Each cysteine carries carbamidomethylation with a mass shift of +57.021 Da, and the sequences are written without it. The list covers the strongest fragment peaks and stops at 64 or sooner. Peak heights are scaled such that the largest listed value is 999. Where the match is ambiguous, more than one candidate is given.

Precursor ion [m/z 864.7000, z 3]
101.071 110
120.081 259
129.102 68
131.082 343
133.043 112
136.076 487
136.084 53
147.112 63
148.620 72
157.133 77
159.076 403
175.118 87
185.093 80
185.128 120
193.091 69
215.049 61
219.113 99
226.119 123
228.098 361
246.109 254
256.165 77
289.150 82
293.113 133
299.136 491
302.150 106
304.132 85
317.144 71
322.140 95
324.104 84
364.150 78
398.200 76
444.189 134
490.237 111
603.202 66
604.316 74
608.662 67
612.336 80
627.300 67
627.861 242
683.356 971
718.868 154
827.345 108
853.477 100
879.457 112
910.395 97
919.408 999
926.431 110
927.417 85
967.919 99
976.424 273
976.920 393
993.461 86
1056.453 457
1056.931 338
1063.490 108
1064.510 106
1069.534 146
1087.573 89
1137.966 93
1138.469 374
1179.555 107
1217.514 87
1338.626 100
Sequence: SASAYCNPSMQAEMHMEQSLYR picked at isotope +1
Confidence: likely, 70%
Alternatives: SASAYCN(+0.98)PSMQAEMHMEQSLYR - long shot, 15%
Either deamidation, or the instrument picked a heavier isotope.
Observed mass: 2591.078 Da (M+1 peak)
What each peak is for the leading candidate: {"imm Q": 101.071, "a2": 131.082, "imm C(cam)": 133.043, "imm Y": 136.076, "b2": 159.076, "y1": 175.118, "int. PS": 185.093, "b3-H2O": 228.098, "b3": 246.109, "a4": 289.150, "b4-H2O": 299.136, "b4": 317.144, "int. SAY": 322.140, "y6(2+)": 398.200, "int. PSMQ": 444.189, "y15-H2O(2+)": 910.395, "y15(2+)": 919.408, "y7": 926.431, "y16-NH3(2+)": 967.919, "y16(2+)": 976.424, "y16(2+) isotope": 976.920, "y17(2+)": 1056.453, "y8": 1063.490, "y18(2+)": 1137.966, "y18(2+) isotope": 1138.469}

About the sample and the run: The sample was obtained from Homo sapiens. Proteins were cut into peptides with trypsin. For these spectra the fragmentation method was HCD.